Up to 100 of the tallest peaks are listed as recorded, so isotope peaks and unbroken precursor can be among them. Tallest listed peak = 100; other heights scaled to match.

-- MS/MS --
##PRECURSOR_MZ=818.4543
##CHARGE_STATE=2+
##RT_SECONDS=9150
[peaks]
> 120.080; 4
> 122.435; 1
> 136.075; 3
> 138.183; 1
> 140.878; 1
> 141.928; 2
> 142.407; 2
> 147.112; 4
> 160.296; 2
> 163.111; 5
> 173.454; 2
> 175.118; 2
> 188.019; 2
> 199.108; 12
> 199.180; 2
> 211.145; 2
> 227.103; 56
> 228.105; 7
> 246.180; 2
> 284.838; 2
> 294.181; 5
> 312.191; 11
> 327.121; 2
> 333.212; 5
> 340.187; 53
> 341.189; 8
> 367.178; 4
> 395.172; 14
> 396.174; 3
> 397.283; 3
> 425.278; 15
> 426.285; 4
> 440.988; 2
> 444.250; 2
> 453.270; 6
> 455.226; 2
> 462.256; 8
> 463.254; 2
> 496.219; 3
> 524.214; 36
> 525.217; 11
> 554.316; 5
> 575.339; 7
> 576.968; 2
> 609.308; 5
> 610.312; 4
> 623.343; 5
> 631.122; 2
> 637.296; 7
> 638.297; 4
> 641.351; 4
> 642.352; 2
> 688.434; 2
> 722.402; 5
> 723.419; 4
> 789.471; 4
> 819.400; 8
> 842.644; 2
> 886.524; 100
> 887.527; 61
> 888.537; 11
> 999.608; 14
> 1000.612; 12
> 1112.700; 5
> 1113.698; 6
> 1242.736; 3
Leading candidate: [-17.0265]-QWPELIPTLIESVK
Conf.: firm, 99%
Modifications: cyclisation to pyroglutamate on the N-terminus; Elemental formula: C78H122N16O22; Precursor mass error: +1.3 ppm; Matched intensity: 87%; Bonds covered: 10 of 13; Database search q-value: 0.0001; Source protein: Importin-11 (IPO11, Q9UI26); Residues: 124-137; Neutral mass: 1634.894 Da; Order not shown by the fragments: Q1-P3, T8-L9
Ion assignments:
147.112,y1
199.108,int PT
211.145,int IP
227.103,int PE
228.105,int PE 13C
246.180,y2
294.181,int IPT-H2O
312.191,int IPT
333.212,y3
340.187,int PEL
341.189,int PEL 13C
367.178,a3
395.172,b3
396.174,b3 13C
425.278,int LIPT
426.285,int LIPT 13C
444.250,y4-H2O
453.270,int PELI
462.256,y4
496.219,a4
524.214,b4
525.217,b4 13C
554.316,int PTLIE
575.339,y5
609.308,a5
610.312,a5 13C
637.296,b5
638.297,b5 13C
641.351,int PTLIES
642.352,int PTLIES 13C
789.471,y7
886.524,y8
887.527,y8 13C
888.537,y8 13C2
999.608,y9
1000.612,y9 13C
1112.700,y10
1113.698,y10 13C

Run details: The origin of the sample is Homo sapiens. Sample conditions: strain: HEK293T; material: cells; genotype: 3x-FLAG-viperin overexpression; treatment: anti-FLAG pull-down; extract: anti-FLAG immunoprecipitation. The peptides result from digestion with trypsin. Spectra from Orbitrap Fusion, fragmentation method HCD.